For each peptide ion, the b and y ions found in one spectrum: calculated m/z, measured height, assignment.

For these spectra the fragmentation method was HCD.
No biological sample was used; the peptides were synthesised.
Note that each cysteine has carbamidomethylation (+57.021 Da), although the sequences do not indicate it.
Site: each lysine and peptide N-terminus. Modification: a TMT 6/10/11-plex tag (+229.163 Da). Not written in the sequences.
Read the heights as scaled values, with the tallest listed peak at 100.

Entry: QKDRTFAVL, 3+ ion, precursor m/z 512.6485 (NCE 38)
120.0811(32) <immonium F>
132.1019(47) <y1>
231.1703(21) <y2>
358.2470(8) <b2++>
415.7604(66) <b3++>
493.8110(5) <b4++>
544.3348(5) <b5++>
589.8584(8) <y8++>
617.8691(32) <b6++>
653.3876(100) <b7++>
702.9218(26) <b8++>
706.4246(26) <y6>
830.5136(3) <b3>

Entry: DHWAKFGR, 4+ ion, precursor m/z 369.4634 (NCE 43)
175.1190(18) <y1>
232.1404(7) <y2>
241.6317(3) <b2++>
334.6713(1) <b3++>
345.1971(100) <b1>
368.7370(8) <y4++>
379.2088(10) <y3>
404.2556(21) <y5++>
482.2561(21) <b2>
497.2952(3) <y6++>

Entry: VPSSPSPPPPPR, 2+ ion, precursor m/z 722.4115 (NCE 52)
175.1190(29) <y1>
272.1717(14) <y2>
329.2386(100) <b1>
330.6950(2) <y6++>
369.2245(26) <y3>
426.2914(3) <b2>
466.2773(37) <y4>
513.3234(11) <b3>
563.3300(22) <y5>
600.3555(28) <b4>
660.3828(17) <y6>
747.4148(2) <y7>
784.4402(10) <b6>
844.4676(3) <y8>
931.4996(1) <y9>
1018.5316(1) <y10>
1115.5844(3) <y11>

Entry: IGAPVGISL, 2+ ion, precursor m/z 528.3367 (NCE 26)
132.1019(8) <y1>
219.1339(80) <y2>
332.2180(1) <y3>
343.2543(1) <b1>
389.2395(2) <y4>
471.3128(15) <b3>
568.3656(2) <b4>
585.3607(2) <y6>
667.4340(25) <b5>
724.4555(100) <b6>
837.5396(74) <b7>
924.5716(4) <b8>

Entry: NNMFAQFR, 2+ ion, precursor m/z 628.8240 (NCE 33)
175.1190(100) <y1>
322.1874(17) <y2>
344.2131(43) <b1>
450.2459(7) <y3>
458.2561(38) <b2>
521.2831(15) <y4>
589.2966(67) <b3>
668.3515(17) <y5>
736.3650(58) <b4>
799.3920(13) <y6>
807.4021(48) <b5>
913.4349(19) <y7>
935.4606(46) <b6>
1082.5291(16) <b7>

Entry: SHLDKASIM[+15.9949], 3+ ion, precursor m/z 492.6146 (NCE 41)
166.0532(51) <y1>
227.6342(19) <b2++>
279.1373(8) <y2>
284.1762(5) <b3++>
317.2022(30) <b1>
341.6897(86) <b4++>
454.2611(100) <b2>
520.3187(31) <b5++>
555.8372(26) <b6++>
567.3452(11) <b3>
599.3532(22) <b7++>
682.3721(40) <b4>
794.4644(2) <y5>
1022.5754(4) <y7>

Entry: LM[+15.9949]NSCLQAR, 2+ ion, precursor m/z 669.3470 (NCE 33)
175.1190(100) <y1>
246.1561(16) <y2>
343.2543(85) <b1>
374.2146(10) <y3>
490.2897(11) <b2>
604.3326(13) <b3>
647.3293(15) <y5>
691.3646(11) <b4>
734.3614(13) <y6>
848.4043(27) <y7>
851.3953(24) <b5>
964.4794(21) <b6>
995.4397(15) <y8>
1092.5380(11) <b7>
1163.5751(9) <b8>

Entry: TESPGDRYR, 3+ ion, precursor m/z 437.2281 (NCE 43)
175.1190(100) <y1>
247.6453(39) <y3++>
331.2179(36) <b1>
338.1823(31) <y2>
382.1959(25) <y6++>
425.7119(30) <y7++>
460.2605(76) <b2>
494.2834(10) <y3>
547.2925(50) <b3>
666.3318(7) <y5>
816.3937(11) <b6>

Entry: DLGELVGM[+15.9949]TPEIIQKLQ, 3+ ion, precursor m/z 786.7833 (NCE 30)
147.0764(22) <y1>
260.1605(22) <y2>
345.1971(24) <b1>
458.2812(7) <b2>
486.3262(12) <y6++>
599.3738(78) <y8++>
617.4184(46) <y3>
644.3453(32) <b4>
649.8977(7) <y9++>
745.4769(83) <y4>
757.4293(90) <b5>
856.4977(100) <b6>
858.5610(71) <y5>
913.5192(49) <b7>
971.6451(17) <y6>
1050.0947(17) <b15++>
1060.5546(27) <b8>
1100.6876(12) <y7>
1106.6368(7) <b16++>
1161.6023(51) <b9>
1197.7405(66) <y8>
1298.7881(7) <y9>
1387.6976(7) <b11>

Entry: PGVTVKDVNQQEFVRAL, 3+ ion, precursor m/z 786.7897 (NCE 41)
132.1019(7) <y1>
203.1390(6) <y2>
359.2401(14) <y3>
384.2444(44) <b2>
458.3085(13) <y4>
483.3128(41) <b3>
520.8470(22) <b6++>
578.3605(100) <b7++>
584.3605(33) <b4>
605.3770(36) <y5>
627.8947(21) <b8++>
683.4290(17) <b5>
684.9162(31) <b9++>
734.4196(12) <y6>
748.9455(20) <b10++>
812.9748(17) <b11++>
838.4701(4) <y12++>
862.4781(12) <y7>
877.4961(27) <b12++>
938.5281(6) <y14++>
988.0623(4) <y15++>
990.5367(12) <y8>
1000.5645(8) <b14++>
1104.5796(16) <y9>
1155.7137(4) <b7>
1203.6481(54) <y10>
1318.6750(17) <y11>
1675.9329(3) <y12>

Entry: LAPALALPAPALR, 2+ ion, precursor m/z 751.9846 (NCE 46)
175.1190(44) <y1>
288.2030(4) <y2>
343.2543(100) <b1>
359.2401(1) <y3>
414.2914(54) <b2>
456.2929(19) <y4>
511.3441(5) <b3>
527.3300(3) <y5>
582.3813(32) <b4>
624.3828(27) <y6>
695.4653(27) <b5>
737.4669(7) <y7>
766.5024(25) <b6>
808.5040(7) <y8>
879.5865(7) <b7>
921.5880(3) <y9>
992.6251(4) <y10>
1089.6779(18) <y11>
1160.7150(8) <y12>

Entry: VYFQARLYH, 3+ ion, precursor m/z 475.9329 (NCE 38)
156.0768(100) <y1>
319.1401(13) <y2>
329.2386(42) <b1>
492.3019(51) <b2>
497.7872(80) <b6++>
554.3292(20) <b7++>
635.8609(24) <b8++>
639.3704(20) <b3>
659.3624(14) <y5>
767.4290(8) <b4>
787.4210(11) <y6>
838.4661(6) <b5>
1097.5527(5) <y8>

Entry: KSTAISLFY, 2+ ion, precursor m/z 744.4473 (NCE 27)
182.0812(1) <y1>
329.1496(11) <y2>
423.7761(4) <b4++>
480.3181(16) <b5++>
523.8342(34) <b6++>
580.3762(92) <b7++>
587.4281(2) <b1>
653.9104(100) <b8++>
846.5449(3) <b4>
959.6290(7) <b5>
1046.6610(6) <b6>
1159.7451(9) <b7>